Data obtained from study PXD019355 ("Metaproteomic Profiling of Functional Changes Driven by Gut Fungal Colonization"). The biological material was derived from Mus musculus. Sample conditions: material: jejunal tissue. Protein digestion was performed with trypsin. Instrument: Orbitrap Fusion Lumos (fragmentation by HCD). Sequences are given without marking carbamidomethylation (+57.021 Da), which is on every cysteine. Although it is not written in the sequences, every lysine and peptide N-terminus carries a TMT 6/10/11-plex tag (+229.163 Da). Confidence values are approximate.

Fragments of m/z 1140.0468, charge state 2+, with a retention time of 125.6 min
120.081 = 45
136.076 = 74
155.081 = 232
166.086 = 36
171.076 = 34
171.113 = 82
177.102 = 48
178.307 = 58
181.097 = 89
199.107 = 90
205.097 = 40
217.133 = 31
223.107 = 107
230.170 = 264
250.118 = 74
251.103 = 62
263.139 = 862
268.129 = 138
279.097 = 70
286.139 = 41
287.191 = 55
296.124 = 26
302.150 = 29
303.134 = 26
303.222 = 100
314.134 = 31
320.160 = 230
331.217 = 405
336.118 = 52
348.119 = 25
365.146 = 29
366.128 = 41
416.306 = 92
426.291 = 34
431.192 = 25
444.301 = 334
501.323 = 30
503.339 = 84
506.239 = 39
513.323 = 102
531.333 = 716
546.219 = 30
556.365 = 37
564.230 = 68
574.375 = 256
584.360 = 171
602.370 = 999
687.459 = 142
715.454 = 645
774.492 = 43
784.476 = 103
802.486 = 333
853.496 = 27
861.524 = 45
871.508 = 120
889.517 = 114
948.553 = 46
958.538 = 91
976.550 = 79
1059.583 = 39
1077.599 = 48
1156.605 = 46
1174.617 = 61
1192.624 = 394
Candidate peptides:
1. TLSAISSSTDPTSYDGFGPF - 99%
Mass error: -2.4 ppm | Intensity explained: 94% | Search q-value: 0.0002 | Protein: Ornithine aminotransferase, mitochondrial (Oat, P29758) | Species: Mus musculus | Observed mass: 2278.079 Da | Cleavage: one end was not made by the enzyme
Marked peaks: {"120.08": "immonium F", "136.08": "immonium Y", "155.08": "int(GP)", "166.09": "y1", "171.11": "int(PT-CO)", "177.10": "int(GF-CO)", "181.10": "int(PT-H2O)", "199.11": "int(PT)", "205.10": "int(GF)", "223.11": "int(SY-CO)", "230.17": "cleaved tag", "251.10": "int(SY)", "263.14": "y2", "268.13": "int(PTS-H2O)", "279.10": "int(YD)", "286.14": "int(PTS)", "296.12": "int(TDP-H2O)", "302.15": "y3-H2O", "303.22": "a1", "314.13": "int(TDP)", "320.16": "y3", "331.22": "b1", "336.12": "int(YDG)", "348.12": "int(SYD-H2O)", "366.13": "int(SYD)", "416.31": "a2", "426.29": "b2-H2O", "444.30": "b2", "503.34": "a3", "513.32": "b3-H2O", "531.33": "b3", "564.23": "int(PTSYD)", "574.38": "a4", "584.36": "b4-H2O", "602.37": "b4", "687.46": "a5", "715.45": "b5", "774.49": "a6", "784.48": "b6-H2O", "802.49": "b6", "861.52": "a7", "871.51": "b7-H2O", "889.52": "b7", "948.55": "a8", "958.54": "b8-H2O", "976.55": "b8", "1059.58": "b9-H2O", "1077.60": "b9", "1174.62": "b10-H2O", "1192.62": "b10"}